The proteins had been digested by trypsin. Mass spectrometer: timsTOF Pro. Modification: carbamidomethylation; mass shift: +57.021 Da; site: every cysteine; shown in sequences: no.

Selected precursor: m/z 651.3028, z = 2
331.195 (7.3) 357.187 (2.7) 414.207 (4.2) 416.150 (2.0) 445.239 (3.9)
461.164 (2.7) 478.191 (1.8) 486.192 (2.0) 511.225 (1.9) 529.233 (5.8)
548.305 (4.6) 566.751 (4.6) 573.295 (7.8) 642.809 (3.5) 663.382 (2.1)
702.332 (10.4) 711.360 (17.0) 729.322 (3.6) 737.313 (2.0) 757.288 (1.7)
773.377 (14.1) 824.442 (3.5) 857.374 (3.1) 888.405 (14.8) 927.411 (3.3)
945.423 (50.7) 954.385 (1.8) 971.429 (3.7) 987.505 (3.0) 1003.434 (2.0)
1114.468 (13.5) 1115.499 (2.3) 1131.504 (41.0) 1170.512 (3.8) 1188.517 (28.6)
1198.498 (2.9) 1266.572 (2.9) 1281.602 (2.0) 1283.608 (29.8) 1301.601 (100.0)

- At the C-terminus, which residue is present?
  Lysine, i.e. K.

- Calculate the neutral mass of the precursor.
  1300.591 Da, found by subtracting 1.00728 from the m/z and multiplying the difference by 2.

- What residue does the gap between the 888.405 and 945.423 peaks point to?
  Spacing 57.018 -> glycine (G), residue mass 57.021.

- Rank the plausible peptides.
  LGWGDAEQNPSK
Conf.: 0.99

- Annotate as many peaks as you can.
  y3 at 331.195, b3 at 357.187, b4 at 414.207, y4 at 445.239, b5-18 at 511.225, b5 at 529.233, y5 at 573.295, y6 at 702.332, b7 at 729.322, y7 at 773.377, b8 at 857.374, y8 at 888.405, y9-18 at 927.411, y9 at 945.423, b9-17 at 954.385, b9 at 971.429, y10-17 at 1114.468, y10 at 1131.504, y11-18 at 1170.512, y11 at 1188.517, p at 1301.601

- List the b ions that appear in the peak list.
  b3, b4, b5, b7, b8 and b9.